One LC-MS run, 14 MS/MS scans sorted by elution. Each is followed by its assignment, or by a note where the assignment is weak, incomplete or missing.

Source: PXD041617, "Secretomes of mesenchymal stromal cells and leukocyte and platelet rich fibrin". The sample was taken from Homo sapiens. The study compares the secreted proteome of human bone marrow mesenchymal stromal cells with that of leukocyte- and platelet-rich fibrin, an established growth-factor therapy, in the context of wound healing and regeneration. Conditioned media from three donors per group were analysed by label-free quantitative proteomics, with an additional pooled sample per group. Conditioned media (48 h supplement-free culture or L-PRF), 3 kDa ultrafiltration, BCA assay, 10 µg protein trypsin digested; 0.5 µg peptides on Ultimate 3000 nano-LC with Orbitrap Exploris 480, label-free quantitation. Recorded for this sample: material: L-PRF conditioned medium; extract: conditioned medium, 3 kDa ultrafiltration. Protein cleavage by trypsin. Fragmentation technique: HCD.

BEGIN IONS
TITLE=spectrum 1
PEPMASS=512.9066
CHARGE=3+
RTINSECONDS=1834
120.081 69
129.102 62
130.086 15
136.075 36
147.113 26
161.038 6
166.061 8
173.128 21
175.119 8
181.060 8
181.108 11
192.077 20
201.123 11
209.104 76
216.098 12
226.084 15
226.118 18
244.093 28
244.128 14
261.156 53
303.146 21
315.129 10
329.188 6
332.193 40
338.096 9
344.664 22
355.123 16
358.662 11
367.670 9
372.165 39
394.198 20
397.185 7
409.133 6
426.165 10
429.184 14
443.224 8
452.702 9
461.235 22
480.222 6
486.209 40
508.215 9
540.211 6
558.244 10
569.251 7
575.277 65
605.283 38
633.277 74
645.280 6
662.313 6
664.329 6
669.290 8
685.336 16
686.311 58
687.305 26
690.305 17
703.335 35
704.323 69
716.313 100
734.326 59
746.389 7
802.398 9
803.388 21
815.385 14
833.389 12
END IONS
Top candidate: AHYGGFTVQ[Deamidated]NEANK - 90%; else AHYGGFTVQN[Deamidated]EANK - 10%
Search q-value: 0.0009
Assigned peaks (top candidate):
immonium F	120.081
y1-H2O	129.102
y1-NH3	130.086
immonium Y	136.075
y1	147.113
int TV-CO	173.128
a2	181.108
int TV	201.123
b2	209.104
int Q[Deamidated]N-CO	216.098
int Q[Deamidated]N	244.093
y2-NH3	244.128
y2	261.156
int NEA	315.129
y3	332.193
b7-H2O 2+	358.662
b7 2+	367.670
b3	372.165
b4	429.184
y4-H2O	443.224
y4	461.235
b5	486.209
y5-NH3	558.244
y5	575.277
a6	605.283
b6	633.277
y6-H2O	686.311
y6	704.323
b7-H2O	716.313
b7	734.326
y7	803.388
b8-H2O	815.385
b8	833.389

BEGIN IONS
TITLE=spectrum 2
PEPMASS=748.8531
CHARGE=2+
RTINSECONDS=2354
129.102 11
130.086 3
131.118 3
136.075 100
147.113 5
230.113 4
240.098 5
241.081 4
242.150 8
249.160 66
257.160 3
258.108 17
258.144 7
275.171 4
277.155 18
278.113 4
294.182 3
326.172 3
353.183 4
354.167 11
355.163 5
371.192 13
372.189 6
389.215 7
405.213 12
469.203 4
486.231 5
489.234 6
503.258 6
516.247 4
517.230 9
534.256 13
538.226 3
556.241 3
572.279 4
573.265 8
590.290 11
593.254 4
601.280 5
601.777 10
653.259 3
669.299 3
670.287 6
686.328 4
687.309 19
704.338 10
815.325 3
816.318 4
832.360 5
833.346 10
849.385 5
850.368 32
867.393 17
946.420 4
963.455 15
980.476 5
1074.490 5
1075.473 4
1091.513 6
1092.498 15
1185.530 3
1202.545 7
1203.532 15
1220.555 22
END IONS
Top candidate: none found

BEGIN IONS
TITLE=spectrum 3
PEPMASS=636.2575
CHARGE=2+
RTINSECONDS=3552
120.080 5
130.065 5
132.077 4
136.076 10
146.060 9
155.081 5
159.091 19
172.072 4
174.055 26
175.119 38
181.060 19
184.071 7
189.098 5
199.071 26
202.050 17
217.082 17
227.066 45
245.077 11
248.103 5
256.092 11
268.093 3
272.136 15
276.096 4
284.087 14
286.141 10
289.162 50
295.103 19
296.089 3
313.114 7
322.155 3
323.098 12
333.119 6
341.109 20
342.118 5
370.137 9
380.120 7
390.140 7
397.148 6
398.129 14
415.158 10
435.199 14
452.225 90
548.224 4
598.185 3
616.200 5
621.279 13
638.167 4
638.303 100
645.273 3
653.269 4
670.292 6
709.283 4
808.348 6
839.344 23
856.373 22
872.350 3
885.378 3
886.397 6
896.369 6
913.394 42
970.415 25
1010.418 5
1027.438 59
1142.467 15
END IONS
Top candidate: EDGGGW[Dioxidation]WYNR - 90%
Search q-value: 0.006
Assigned peaks:
immonium Y	136.076
immonium W	159.091
int GGG	172.072
y1	175.119
a2	217.082
b2-H2O	227.066
b2	245.077
int GW[Dioxidation]-CO	248.103
y2-NH3	272.136
int GW[Dioxidation]	276.096
b3-H2O	284.087
y2	289.162
int GGW[Dioxidation]	333.119
b4-H2O	341.109
int GGGW[Dioxidation]	390.140
b5-H2O	398.129
y3-NH3	435.199
y3	452.225
b6-H2O	616.200
y4-NH3	621.279
y4	638.303
y5-NH3	839.344
y5	856.373
y6-NH3	896.369
y6	913.394
y7	970.415
y8-NH3	1010.418
y8	1027.438
y9	1142.467

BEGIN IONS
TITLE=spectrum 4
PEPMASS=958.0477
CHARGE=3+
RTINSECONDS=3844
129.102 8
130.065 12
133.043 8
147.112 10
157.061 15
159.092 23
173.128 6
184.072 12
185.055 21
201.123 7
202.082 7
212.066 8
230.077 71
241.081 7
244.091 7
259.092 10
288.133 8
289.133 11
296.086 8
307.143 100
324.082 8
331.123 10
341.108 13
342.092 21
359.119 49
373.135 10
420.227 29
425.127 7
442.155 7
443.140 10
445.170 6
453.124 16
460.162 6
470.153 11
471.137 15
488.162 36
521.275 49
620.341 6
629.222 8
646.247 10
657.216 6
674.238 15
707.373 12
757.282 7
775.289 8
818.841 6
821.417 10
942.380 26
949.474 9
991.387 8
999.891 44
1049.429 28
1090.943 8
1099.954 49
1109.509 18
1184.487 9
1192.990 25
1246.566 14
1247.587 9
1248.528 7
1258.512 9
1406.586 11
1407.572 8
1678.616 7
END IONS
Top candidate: NN[Deamidated]EEWTVDSC[Carbamidomethyl]TEC[Carbamidomethyl]HC[Carbamidomethyl]QNSVTIC[Carbamidomethyl]K - 60%; else N[Deamidated]NEEWTVDSC[Carbamidomethyl]TEC[Carbamidomethyl]HC[Carbamidomethyl]QNSVTIC[Carbamidomethyl]K - 35%
Assigned peaks (top candidate):
y1-H2O	129.102
immonium C(cam)	133.043
y1	147.112
immonium W	159.092
int TV-CO	173.128
int TV	201.123
a2	202.082
b2-H2O	212.066
b2	230.077
int EE-H2O	241.081
int EE	259.092
int WT	288.133
y2-H2O	289.133
y2	307.143
a3	331.123
b3-H2O	341.108
b3-NH3	342.092
b3	359.119
y3	420.227
int EEW	445.170
b4-H2O	470.153
b4-NH3	471.137
b4	488.162
y4	521.275
y5	620.341
a5	646.247
b5-NH3	657.216
b5	674.238
y6	707.373
b6-H2O	757.282
b6	775.289
y13 2+	818.841
y7	821.417
y15 2+	942.380
y8	949.474
y16-NH3 2+	991.387
y16 2+	999.891
y17 2+	1049.429
y18-H2O 2+	1090.943
y18 2+	1099.954
y9	1109.509
y19-NH3 2+	1184.487
y19 2+	1192.990
y10	1246.566
y11	1406.586

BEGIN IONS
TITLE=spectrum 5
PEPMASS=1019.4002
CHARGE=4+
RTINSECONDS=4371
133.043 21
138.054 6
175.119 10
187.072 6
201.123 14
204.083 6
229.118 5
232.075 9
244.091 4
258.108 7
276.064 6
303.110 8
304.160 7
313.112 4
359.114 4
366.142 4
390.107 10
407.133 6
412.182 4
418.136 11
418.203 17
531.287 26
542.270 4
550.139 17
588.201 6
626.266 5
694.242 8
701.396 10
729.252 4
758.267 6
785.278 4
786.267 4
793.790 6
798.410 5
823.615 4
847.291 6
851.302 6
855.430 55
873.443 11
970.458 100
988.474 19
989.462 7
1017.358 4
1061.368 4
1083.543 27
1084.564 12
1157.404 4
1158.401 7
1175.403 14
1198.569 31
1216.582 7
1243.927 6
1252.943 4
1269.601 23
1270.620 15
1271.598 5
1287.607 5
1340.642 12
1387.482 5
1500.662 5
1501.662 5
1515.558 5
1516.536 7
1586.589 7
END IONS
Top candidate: not identified

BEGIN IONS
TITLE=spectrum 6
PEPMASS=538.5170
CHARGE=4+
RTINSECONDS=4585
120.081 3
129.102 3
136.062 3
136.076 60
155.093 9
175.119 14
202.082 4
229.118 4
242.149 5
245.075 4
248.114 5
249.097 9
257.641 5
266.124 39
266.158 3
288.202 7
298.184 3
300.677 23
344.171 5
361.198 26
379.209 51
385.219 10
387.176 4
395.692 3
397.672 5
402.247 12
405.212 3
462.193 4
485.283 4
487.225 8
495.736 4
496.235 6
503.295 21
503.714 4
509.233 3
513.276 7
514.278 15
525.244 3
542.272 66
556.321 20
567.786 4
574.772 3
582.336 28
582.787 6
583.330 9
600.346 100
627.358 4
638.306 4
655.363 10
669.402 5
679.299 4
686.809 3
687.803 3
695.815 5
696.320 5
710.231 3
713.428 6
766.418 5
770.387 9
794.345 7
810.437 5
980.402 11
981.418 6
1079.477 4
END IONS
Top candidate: HQLYIDETVNSNIPTNLR plus an aluminium ion in place of three protons (+23.958 Da), site not determined - 90%
Assigned peaks:
immonium Y	136.076
y1	175.119
int NS	202.082
int QL	242.149
b2-H2O	248.114
b2-NH3	249.097
b2	266.124
y2	288.202
y5 2+	300.677
b3-H2O	361.198
b3	379.209
y3-NH3	385.219
b6 2+	397.672
y3	402.247
int QLY	405.212
b7 2+	462.193
y4-H2O	485.283
y4	503.295
b8-H2O 2+	503.714
a4	514.278
b4-NH3	525.244
b4	542.272
y5-H2O	582.336
y5-NH3	583.330
y5	600.346
a5	627.358
b5	655.363
y6	713.428
b6	794.345
y7-NH3	810.437

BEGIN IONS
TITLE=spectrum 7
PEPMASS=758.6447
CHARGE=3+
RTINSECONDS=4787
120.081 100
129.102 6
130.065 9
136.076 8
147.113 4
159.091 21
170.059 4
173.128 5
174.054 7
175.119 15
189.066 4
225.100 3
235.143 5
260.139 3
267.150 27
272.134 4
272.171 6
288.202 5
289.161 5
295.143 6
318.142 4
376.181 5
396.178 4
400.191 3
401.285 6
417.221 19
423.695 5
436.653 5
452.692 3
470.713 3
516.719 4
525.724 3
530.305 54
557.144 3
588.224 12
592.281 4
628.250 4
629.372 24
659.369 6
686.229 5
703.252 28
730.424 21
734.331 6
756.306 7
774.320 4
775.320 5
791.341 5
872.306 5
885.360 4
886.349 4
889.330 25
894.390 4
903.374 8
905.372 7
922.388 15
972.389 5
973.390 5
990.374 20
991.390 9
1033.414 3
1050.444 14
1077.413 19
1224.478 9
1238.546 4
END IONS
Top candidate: FFTSHNGMQFSTWDN[Ammonia-loss]DNDK - 70%; else another sequence or form - 30%
Assigned peaks:
immonium F	120.081
y1-H2O	129.102
y1	147.113
immonium W	159.091
a2	267.150
b2	295.143
y3	376.181
b7 2+	396.178
y7-NH3 2+	436.653
b8-H2O 2+	452.692
b9-H2O 2+	516.719
b9 2+	525.724
y5	588.224
y6-NH3	686.229
y6	703.252
b6	734.331
b7-NH3	774.320
b7	791.341
y7-NH3	872.306
y7	889.330
a8	894.390
b8	922.388
y8	990.374
b9-NH3	1033.414
b9	1050.444
y9	1077.413
y10	1224.478

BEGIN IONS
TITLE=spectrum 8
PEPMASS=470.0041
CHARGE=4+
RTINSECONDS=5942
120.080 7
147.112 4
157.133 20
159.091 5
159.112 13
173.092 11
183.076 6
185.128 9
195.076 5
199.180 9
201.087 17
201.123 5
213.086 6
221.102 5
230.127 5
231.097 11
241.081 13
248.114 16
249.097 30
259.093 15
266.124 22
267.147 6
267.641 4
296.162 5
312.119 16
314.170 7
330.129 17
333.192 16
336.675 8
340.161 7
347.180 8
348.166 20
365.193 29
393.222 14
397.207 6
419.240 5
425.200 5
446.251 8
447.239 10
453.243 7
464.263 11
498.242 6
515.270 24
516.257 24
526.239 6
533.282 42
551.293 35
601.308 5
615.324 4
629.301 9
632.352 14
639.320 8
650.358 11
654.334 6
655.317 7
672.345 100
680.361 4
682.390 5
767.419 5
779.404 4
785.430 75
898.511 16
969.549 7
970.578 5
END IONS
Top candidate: QHVVSVEEALLAT[Dehydrated]GQWK - 85%; else another sequence or form - 15%
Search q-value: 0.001
Assigned peaks:
y1	147.112
int AL-CO	157.133
immonium W	159.091
int EA-CO	173.092
int EA-H2O	183.076
int AL	185.128
int EA	201.087
int EE-CO	231.097
int EE-H2O	241.081
b2-H2O	248.114
b2-NH3	249.097
int EE	259.093
b2	266.124
b5-H2O 2+	267.147
int EAL-H2O	296.162
int EEA-H2O	312.119
int EAL	314.170
int EEA	330.129
y2	333.192
y6 2+	336.675
int AT[Dehydrated]GQ	340.161
b3-H2O	347.180
b3-NH3	348.166
b3	365.193
y7 2+	393.222
b4-H2O	446.251
b4-NH3	447.239
b4	464.263
b5-H2O	533.282
b5	551.293
y5	601.308
b6-H2O	632.352
b6	650.358
y6-H2O	654.334
y6-NH3	655.317
y6	672.345
b13 2+	680.361
y7-H2O	767.419
b7	779.404
y7	785.430
y8	898.511
y9	969.549

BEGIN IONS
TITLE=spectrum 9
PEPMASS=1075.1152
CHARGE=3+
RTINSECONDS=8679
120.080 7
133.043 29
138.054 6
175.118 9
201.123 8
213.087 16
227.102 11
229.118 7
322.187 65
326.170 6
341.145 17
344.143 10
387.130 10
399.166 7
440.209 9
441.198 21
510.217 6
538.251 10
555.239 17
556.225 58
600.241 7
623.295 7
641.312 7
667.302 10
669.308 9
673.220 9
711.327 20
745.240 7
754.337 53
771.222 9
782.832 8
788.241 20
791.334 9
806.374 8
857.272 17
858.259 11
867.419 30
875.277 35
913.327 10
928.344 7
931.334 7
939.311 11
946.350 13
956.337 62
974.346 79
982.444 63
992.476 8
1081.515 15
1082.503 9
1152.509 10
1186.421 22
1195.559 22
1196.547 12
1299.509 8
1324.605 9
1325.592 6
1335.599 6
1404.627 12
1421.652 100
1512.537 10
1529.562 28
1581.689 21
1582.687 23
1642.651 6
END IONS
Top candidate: [Carbamyl]-DDFDHDSVPDIDDIC[Carbamidomethyl]PENVDISETDFR - 80%; else another sequence or form - 20%
Assigned peaks:
immonium F	120.080
immonium C(cam)	133.043
y1	175.118
int IS	201.123
int PD	213.087
int PE	227.102
int DI	229.118
y2	322.187
int PDI	326.170
int PEN	341.145
int DID	344.143
int C[Carbamidomethyl]PE	387.130
int PENV	440.209
int PDID	441.198
int PENVD	555.239
int PDIDD	556.225
y5	667.302
int PDIDDI	669.308
b5	673.220
y12 2+	711.327
y6	754.337
y13-NH3 2+	782.832
b6	788.241
b7-H2O	857.272
y7	867.419
b7	875.277
a8	946.350
b8-H2O	956.337
b8	974.346
y8	982.444
y9	1081.515
b10	1186.421
y10	1195.559
b11	1299.509
y11	1324.605
y12-NH3	1404.627
y12	1421.652
b13	1529.562
y13	1581.689
y13 isotope	1582.687
b14	1642.651

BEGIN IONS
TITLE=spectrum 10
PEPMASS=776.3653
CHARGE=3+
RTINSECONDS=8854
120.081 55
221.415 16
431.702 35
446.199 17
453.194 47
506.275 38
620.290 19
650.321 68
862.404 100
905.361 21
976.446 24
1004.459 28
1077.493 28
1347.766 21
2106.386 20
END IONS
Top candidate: PGMPFDLM[Oxidation]VFVTNPDGSPAYR - 50%; else PGM[Oxidation]PFDLMVFVTNPDGSPAYR - 20%; else P[Oxidation]GMPFDLMVFVTNPDGSPAYR - 20%
Assigned peaks (top candidate):
immonium F	120.081
y8 2+	431.702
y4	506.275
y6	650.321
y8	862.404
y9	976.446
b9	1004.459
y10	1077.493

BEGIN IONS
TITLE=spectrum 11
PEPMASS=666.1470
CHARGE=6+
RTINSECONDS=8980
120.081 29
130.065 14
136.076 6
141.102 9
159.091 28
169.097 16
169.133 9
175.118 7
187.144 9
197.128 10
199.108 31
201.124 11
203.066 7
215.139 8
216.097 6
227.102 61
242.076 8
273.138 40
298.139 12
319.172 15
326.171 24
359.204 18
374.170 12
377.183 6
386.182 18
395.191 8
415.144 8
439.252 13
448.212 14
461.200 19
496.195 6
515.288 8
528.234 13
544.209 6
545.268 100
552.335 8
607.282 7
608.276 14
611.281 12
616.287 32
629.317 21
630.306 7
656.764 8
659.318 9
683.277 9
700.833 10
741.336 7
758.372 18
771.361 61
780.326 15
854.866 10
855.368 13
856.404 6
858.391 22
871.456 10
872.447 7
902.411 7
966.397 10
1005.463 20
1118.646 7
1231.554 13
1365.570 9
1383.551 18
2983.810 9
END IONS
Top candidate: LHDNQN[Deamidated]GWSGDSAPVELILSDETLPAPEFSPEPESGR - 85%; else another sequence or form - 15%
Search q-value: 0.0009
Assigned peaks:
immonium F	120.081
int AP-CO	141.102
immonium W	159.091
int AP	169.097
int PV-CO	169.133
y1	175.118
int TL-CO	187.144
int PV	197.128
int PE-CO	199.108
int LS	201.124
int DS	203.066
int TL	215.139
y4-NH3 2+	216.097
int PE	227.102
y5 2+	273.138
int APE	298.139
y3	319.172
int PVE	326.171
int PEF	374.170
y7-H2O 2+	377.183
y7 2+	386.182
int PAPE	395.191
int PVEL	439.252
y4	448.212
int PEFS	461.200
y5-NH3	528.234
y5	545.268
int PVELI	552.335
y11-H2O 2+	607.282
b5	608.276
y11 2+	616.287
b12 2+	656.764
b13-H2O 2+	683.277
y7	771.361
b7	780.326
b16 2+	854.866
b16 2+ isotope	855.368
y8	858.391
b17-H2O 2+	902.411
b8	966.397
y9	1005.463
y11	1231.554
b13	1383.551

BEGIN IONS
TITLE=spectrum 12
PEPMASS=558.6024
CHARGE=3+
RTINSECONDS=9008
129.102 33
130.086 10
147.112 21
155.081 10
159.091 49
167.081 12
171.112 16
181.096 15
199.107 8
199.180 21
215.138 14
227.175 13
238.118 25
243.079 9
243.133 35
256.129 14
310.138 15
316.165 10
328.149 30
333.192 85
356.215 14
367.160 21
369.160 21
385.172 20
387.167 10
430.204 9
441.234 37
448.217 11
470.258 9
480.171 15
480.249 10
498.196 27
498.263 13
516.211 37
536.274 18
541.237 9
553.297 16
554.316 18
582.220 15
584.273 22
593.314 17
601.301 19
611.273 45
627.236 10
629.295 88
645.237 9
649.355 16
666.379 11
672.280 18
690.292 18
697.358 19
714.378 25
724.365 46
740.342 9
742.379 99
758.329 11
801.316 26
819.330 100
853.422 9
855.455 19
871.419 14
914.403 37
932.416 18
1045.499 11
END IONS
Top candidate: MGPTELLIEME[Dehydrated]DWK - 60%; else MGPTELLIEMED[Dehydrated]WK - 30%
Assigned peaks (top candidate):
y1-H2O	129.102
y1-NH3	130.086
y1	147.112
int GP	155.081
immonium W	159.091
int PT-CO	171.112
int PT-H2O	181.096
int PT	199.107
int LL-CO	199.180
int EL-CO	215.138
int LL	227.175
int GPT-H2O	238.118
int ME[Dehydrated]	243.079
int EL	243.133
int GPT	256.129
int PTE-H2O	310.138
y2-NH3	316.165
int PTE	328.149
y2	333.192
int ELL	356.215
b4-H2O	369.160
int GPTE	385.172
b4	387.167
y3-H2O	430.204
int PTEL	441.234
y3	448.217
b5-H2O	498.196
b5	516.211
y4-H2O	541.237
int PTELL	554.316
a6	601.301
b6	629.295
y5-H2O	672.280
y5	690.292
a7	714.378
b7-H2O	724.365
b7	742.379
y6-H2O	801.316
y6	819.330
b8	855.455
y7-H2O	914.403
y7	932.416
y8	1045.499

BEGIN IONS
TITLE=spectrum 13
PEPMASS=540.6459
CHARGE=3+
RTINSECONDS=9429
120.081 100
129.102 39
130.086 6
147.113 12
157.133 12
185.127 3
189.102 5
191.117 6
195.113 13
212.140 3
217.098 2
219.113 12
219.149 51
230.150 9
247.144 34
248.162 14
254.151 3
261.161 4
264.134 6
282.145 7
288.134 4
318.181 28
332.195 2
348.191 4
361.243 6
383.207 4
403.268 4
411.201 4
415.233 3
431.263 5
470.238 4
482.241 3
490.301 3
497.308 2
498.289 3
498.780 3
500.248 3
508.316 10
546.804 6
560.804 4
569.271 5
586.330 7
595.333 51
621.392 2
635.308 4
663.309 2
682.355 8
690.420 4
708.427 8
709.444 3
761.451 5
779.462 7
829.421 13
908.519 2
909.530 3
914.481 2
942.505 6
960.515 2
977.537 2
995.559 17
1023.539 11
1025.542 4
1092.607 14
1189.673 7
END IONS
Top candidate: unassigned

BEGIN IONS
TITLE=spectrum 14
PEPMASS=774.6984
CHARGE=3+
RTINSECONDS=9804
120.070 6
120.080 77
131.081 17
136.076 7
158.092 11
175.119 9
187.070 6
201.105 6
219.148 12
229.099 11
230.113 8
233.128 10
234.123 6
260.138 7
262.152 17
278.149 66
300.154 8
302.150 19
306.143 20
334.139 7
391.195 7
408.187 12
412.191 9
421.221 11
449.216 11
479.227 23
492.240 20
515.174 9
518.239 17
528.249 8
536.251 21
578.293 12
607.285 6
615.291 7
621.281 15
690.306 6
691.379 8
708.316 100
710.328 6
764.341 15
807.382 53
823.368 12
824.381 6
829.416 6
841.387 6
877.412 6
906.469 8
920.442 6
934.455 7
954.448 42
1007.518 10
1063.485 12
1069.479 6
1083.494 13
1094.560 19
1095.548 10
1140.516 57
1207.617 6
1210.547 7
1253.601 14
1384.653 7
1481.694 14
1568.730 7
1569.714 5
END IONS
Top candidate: [Carbamidomethyl]-TFPGFFSPMLGEFVSETESR - 50%; else another sequence or form - 50%
Assigned peaks:
immonium F	120.080
a1	131.081
y1-NH3	158.092
y1	175.119
int GE	187.070
int PM-CO	201.105
int PM	229.099
y2	262.152
a2	278.149
int LGE	300.154
int FPG	302.150
b2	306.143
int GEF	334.139
y3	391.195
int FPGF	449.216
int FFSP	479.227
y4	492.240
int PMLGE	528.249
int PGFFS	536.251
b5	607.285
y5	621.281
y6-H2O	690.306
y6	708.316
y7	807.382
b7-H2O	823.368
b7	841.387
y8	954.448
b9	1069.479
y9	1083.494
y10	1140.516
y11	1253.601
y12	1384.653
y13	1481.694
y14	1568.730